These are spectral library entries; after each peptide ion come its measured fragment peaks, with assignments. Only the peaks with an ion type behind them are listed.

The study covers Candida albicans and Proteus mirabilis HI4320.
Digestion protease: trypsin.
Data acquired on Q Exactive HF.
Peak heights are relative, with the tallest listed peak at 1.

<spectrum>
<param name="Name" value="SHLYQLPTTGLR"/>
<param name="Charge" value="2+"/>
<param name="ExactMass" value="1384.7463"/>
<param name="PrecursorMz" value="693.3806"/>
<peak_list>
  <p MZ="136.076" i="0.203" assignment="imm. Y"/>
  <p MZ="171.113" i="0.046" assignment="int GL"/>
  <p MZ="175.119" i="0.192" assignment="y1"/>
  <p MZ="197.103" i="0.111" assignment="a2"/>
  <p MZ="207.087" i="0.080" assignment="b2-H2O"/>
  <p MZ="223.155" i="0.071" assignment="int HL-CO"/>
  <p MZ="225.098" i="1.000" assignment="b2"/>
  <p MZ="251.151" i="0.047" assignment="int HL"/>
  <p MZ="292.127" i="0.078" assignment="int YQ"/>
  <p MZ="320.170" i="0.053" assignment="b3-H2O"/>
  <p MZ="338.182" i="0.396" assignment="b3"/>
  <p MZ="627.351" i="0.066" assignment="y6-NH3"/>
  <p MZ="644.375" i="0.306" assignment="y6"/>
  <p MZ="757.452" i="0.100" assignment="y7"/>
  <p MZ="868.485" i="0.041" assignment="y8-NH3"/>
  <p MZ="885.513" i="0.112" assignment="y8"/>
  <p MZ="1048.583" i="0.303" assignment="y9"/>
  <p MZ="1161.669" i="0.196" assignment="y10"/>
</peak_list>
</spectrum>
Match confidence: 99%

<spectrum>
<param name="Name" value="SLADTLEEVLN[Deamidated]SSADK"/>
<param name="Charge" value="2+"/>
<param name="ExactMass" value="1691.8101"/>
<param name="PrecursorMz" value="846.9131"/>
<peak_list>
  <p MZ="129.102" i="0.186" assignment="y1-H2O"/>
  <p MZ="130.086" i="0.086" assignment="y1-NH3"/>
  <p MZ="147.112" i="0.125" assignment="y1"/>
  <p MZ="173.128" i="1.000" assignment="a2"/>
  <p MZ="183.113" i="0.088" assignment="b2-H2O"/>
  <p MZ="187.071" i="0.115" assignment="int AD"/>
  <p MZ="187.143" i="0.120" assignment="int TL-CO"/>
  <p MZ="197.128" i="0.126" assignment="int TL-H2O"/>
  <p MZ="201.123" i="0.487" assignment="b2"/>
  <p MZ="215.138" i="0.155" assignment="int TL"/>
  <p MZ="217.084" i="0.101" assignment="int DT"/>
  <p MZ="262.139" i="0.135" assignment="y2"/>
  <p MZ="270.108" i="0.137" assignment="int ADT-H2O"/>
  <p MZ="288.117" i="0.113" assignment="int ADT"/>
  <p MZ="333.177" i="0.083" assignment="y3"/>
  <p MZ="420.209" i="0.152" assignment="y4"/>
  <p MZ="507.241" i="0.177" assignment="y5"/>
  <p MZ="622.270" i="0.161" assignment="y6"/>
  <p MZ="735.350" i="0.192" assignment="y7"/>
  <p MZ="963.455" i="0.121" assignment="y9"/>
  <p MZ="1092.509" i="0.145" assignment="y10"/>
  <p MZ="1205.596" i="0.098" assignment="y11"/>
</peak_list>
</spectrum>
Match confidence: 99%

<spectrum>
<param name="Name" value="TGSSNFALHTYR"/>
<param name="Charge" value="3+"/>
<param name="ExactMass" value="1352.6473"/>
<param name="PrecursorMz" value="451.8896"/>
<peak_list>
  <p MZ="120.081" i="1.000" assignment="imm. F"/>
  <p MZ="131.081" i="0.543" assignment="a2"/>
  <p MZ="136.074" i="0.330" assignment="imm. Y"/>
  <p MZ="145.061" i="0.159" assignment="int GS"/>
  <p MZ="158.092" i="0.209" assignment="y1-NH3"/>
  <p MZ="159.076" i="0.659" assignment="b2"/>
  <p MZ="175.119" i="0.929" assignment="y1"/>
  <p MZ="202.082" i="0.294" assignment="int SN"/>
  <p MZ="234.123" i="0.340" assignment="int NF-CO"/>
  <p MZ="239.114" i="0.215" assignment="int HT"/>
  <p MZ="251.151" i="0.224" assignment="int LH"/>
  <p MZ="262.118" i="0.189" assignment="int NF"/>
  <p MZ="338.182" i="0.204" assignment="y2"/>
  <p MZ="439.229" i="0.695" assignment="y3"/>
  <p MZ="576.288" i="0.979" assignment="y4"/>
  <p MZ="689.374" i="0.718" assignment="y5"/>
  <p MZ="760.411" i="0.682" assignment="y6"/>
  <p MZ="907.477" i="0.256" assignment="y7"/>
</peak_list>
</spectrum>
Match confidence: 99%